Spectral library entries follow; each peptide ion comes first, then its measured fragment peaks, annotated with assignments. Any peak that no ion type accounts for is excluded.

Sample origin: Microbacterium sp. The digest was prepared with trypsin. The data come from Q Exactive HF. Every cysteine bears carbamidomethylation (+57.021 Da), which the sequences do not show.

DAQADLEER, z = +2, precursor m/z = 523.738
86.097;38 imm. L/I
101.071;55 imm. Q
159.077;100 a2
175.119;34 y1
187.071;86 b2
661.321;44 y5
732.342;74 y6
Probability: 90%

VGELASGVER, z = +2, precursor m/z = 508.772
72.081;80 imm. V
86.097;41 imm. L/I
102.055;17 imm. E
157.097;51 b2
175.119;14 y1
187.071;15 int. GE
286.140;53 b3
300.154;12 int. GEL
460.252;11 y4
547.283;66 y5
618.320;100 y6
731.407;52 y7
860.444;10 y8
917.472;44 y9
Probability: 99%